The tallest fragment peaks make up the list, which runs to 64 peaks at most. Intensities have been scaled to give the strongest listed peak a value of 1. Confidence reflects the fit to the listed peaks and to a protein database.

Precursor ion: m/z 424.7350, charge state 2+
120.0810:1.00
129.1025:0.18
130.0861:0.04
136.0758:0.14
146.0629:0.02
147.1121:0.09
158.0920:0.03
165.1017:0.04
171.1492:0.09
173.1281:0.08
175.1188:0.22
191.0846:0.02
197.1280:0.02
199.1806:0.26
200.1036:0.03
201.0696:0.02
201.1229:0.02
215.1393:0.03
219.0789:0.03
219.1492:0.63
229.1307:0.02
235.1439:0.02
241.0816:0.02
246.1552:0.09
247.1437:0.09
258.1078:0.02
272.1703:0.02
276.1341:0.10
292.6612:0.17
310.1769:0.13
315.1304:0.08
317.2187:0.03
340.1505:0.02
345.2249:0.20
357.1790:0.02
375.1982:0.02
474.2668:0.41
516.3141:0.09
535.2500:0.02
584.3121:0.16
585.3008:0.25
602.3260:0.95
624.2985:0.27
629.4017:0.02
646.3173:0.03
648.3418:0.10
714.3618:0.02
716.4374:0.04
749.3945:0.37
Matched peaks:
m/z 120.0810: Imm-F
m/z 158.0920: y1-NH3
m/z 175.1188: y1
m/z 219.1492: a2
m/z 229.1307: b2-H2O
m/z 246.1552: y2
m/z 247.1437: b2
m/z 258.1078: int. QE
m/z 276.1341: int. FQ
m/z 292.6612: y5-H2O++
m/z 345.2249: y3
m/z 357.1790: int. QEV
m/z 375.1982: b3
m/z 474.2668: y4
m/z 584.3121: y5-H2O
m/z 585.3008: b5-H2O
m/z 602.3260: y5
m/z 749.3945: y6
Proposed sequence: VFQEVAR 0.99
Modified residues: none | Chemical formula: C38H61N11O11 | Monoisotopic mass: 847.4552 Da | Share of listed intensity explained: 70% | Bonds covered: 6 of 6 | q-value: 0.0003 | Taxon: Canis lupus | Order taken from the database: none

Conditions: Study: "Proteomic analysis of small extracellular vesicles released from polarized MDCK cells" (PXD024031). The sample material stems from Canis lupus familiaris. Sample details: strain: MDCK; material: small extracellular vesicles (100,000 g pellet) from conditioned medium; medium: culture medium without fetal bovine serum. The digest was prepared with trypsin. These spectra were measured on Q Exactive.